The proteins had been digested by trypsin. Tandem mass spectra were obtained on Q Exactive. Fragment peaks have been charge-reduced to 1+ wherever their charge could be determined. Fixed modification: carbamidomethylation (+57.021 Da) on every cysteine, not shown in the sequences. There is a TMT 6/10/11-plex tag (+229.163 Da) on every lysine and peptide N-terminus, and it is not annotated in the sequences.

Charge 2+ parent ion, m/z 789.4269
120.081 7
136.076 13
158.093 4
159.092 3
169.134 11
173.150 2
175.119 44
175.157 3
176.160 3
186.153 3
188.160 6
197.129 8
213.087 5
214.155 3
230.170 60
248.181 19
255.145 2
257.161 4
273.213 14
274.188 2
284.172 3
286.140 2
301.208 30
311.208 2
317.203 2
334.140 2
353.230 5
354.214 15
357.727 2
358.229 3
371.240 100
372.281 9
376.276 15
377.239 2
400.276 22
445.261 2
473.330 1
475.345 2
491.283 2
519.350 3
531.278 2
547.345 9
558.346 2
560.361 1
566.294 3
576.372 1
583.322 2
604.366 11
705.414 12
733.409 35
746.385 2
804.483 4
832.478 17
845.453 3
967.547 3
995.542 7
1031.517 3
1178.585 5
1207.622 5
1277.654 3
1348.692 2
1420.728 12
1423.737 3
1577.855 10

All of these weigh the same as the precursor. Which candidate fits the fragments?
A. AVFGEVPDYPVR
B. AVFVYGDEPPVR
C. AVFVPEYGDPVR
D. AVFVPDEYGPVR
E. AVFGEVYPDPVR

AVFGEVYPDPVR, choice E. Per candidate, the matched b and y ions number 15 for A, 10 for B, 10 for C, 10 for D and 17 for E.

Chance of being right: 99%
Fragment assignments:
ion	m/z
y1	175.119
y2	274.188
y3	371.240
y5	583.322
y6	746.385
y7	845.453
y9	1031.517
y10	1178.585
y11	1277.654
b1	301.208
b2	400.276
b3	547.345
b4	604.366
b5	733.409
b6	832.478
b7	995.542
b9	1207.622
y1-NH3	158.093
y2-NH3	257.161
y3-H2O	353.230
y3-NH3	354.214
y5-NH3	566.294
a1	273.213
a2	372.281
a3	519.350
a4	576.372
a5	705.414
a6	804.483
a7	967.547
precursor	1577.855
internal-PV-CO	169.134
internal-PV	197.129
internal-PD	213.087
internal-GEV	286.140
internal-FGE	334.140
imm. F	120.081
imm. Y	136.076
cleaved tag	230.170